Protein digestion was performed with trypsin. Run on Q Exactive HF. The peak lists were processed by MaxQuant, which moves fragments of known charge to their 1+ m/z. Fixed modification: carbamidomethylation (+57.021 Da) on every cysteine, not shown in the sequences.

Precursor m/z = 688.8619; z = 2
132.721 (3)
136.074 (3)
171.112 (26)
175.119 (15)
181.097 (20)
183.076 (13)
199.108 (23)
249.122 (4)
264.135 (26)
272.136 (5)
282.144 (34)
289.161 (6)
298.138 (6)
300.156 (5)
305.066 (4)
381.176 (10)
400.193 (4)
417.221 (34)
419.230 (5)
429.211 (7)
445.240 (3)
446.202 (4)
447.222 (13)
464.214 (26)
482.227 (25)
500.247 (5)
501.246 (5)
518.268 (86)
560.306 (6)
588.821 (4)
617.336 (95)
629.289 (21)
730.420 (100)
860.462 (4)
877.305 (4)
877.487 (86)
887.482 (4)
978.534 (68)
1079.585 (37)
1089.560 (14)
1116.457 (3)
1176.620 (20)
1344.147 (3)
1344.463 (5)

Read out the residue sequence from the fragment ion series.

Converting the precursor at m/z 688.8619 (2+) to neutral mass gives 1375.709 Da.

y ladder as read from the C-terminus, with water plus a proton (19.018) as the base:
y1 175.119: +156.101 = R
y2 289.161: +114.042 = N
y(n) 417.221: +128.060 = a gap that fits Q, or A + G (order open)
y(n) 518.268: +101.047 = T
y(n) 617.336: +99.068 = V
y(n) 730.420: +113.084 = L/I
y(n) 877.487: +147.067 = F
y(n) 978.534: +101.047 = T
y(n) 1079.585: +101.051 = T
From the final y ion to the full peptide (MH+): 297.13 = unidentified residues

These singly charged ions give only part of the sequence: [297.13 Da]TTFLVT[128.060 Da]NR. L = Leu or Ile.

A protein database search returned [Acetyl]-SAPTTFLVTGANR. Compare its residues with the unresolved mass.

- [Acetyl]-SAP: calculated 297.132, observed 297.13
- GA: calculated 128.059, observed 128.060
Calculated mass 1375.710 Da; observed 1375.709 Da.

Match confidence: 99%
Ions assigned:
  171.11 PT-CO internal
  175.12 y1
  181.10 PT-H2O internal
  183.08 b2-H2O
  199.11 PT internal
  249.12 TF internal
  272.14 y2-NH3
  282.14 PTT-H2O internal
  289.16 y2
  298.14 b3
  300.16 PTT internal
  381.18 b4-H2O
  400.19 y4-NH3
  417.22 y4
  447.22 PTTF internal
  482.23 b5-H2O
  501.25 y5-NH3
  518.27 y5
  560.31 PTTFL internal
  588.82 y11^2
  617.34 y6
  629.29 b6-H2O
  730.42 y7
  860.46 y8-NH3
  877.49 y8
  978.53 y9
  1079.59 y10